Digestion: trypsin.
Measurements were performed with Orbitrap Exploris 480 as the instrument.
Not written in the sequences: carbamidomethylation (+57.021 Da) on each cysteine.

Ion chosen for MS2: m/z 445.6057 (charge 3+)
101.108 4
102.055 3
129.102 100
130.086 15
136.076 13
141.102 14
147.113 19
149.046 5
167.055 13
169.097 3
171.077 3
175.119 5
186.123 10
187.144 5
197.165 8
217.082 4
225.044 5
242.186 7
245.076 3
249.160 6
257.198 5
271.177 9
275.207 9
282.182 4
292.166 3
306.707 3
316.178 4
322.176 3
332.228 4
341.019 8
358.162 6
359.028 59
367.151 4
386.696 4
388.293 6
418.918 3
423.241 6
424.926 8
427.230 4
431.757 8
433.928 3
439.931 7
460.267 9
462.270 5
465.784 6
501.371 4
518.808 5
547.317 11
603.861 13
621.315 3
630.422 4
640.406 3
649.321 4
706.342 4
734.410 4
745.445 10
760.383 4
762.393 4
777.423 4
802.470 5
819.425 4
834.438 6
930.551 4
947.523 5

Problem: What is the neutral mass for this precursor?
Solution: Multiplying (m/z − 1.00728) by 3 gives a neutral mass of 1333.795 Da.

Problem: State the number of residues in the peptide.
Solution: Number of residues: 12.

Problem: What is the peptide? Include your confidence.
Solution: KAVYLISGDLKK
Confidence in the match: very high

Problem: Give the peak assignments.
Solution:
y1	147.113
y2	275.207
y3	388.293
y9^2	518.808
y11^2	603.861
b4	462.270
b9	947.523
y1-18	129.102
y1-17	130.086
y2-18	257.198
b3-17	282.182
b3-18^2	141.102
a1	101.108
p-17^3	439.931
imm(Y)	136.076

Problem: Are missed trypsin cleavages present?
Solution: The count is 2, after K1 and K11.

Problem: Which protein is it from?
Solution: DOCK-like protein 1 (DCK1, Q06409), residues 1226 to 1237.

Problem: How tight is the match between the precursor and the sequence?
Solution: The m/z calculates to 445.6063, so the error is -1.2 ppm.